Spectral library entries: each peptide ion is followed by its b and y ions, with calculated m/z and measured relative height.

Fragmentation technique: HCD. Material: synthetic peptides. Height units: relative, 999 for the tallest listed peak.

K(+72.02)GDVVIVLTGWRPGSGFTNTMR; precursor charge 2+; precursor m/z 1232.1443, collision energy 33
175.119 999 y1
258.145 85 b2
306.159 80 y2
373.172 503 b3
407.207 53 y3
472.240 352 b4
571.309 218 b5
622.298 24 y5
684.393 147 b6
783.461 61 b7
826.388 27 y7
1046.062 35 y19^2
1067.494 257 y10
1396.795 46 b12

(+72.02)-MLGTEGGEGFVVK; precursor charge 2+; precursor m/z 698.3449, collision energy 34
147.113 767 y1
204.069 202 b1
246.181 315 y2
317.153 454 b2
345.250 231 y3
374.174 348 b3
492.318 69 y4
549.340 328 y5
735.404 298 y7
792.425 999 y8
921.468 533 y9
1079.537 604 y11
1192.621 81 y12

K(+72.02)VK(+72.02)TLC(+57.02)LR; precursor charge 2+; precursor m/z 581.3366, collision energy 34
175.119 999 y1
288.203 167 y2
300.192 496 b2
500.308 317 b3
601.356 58 b4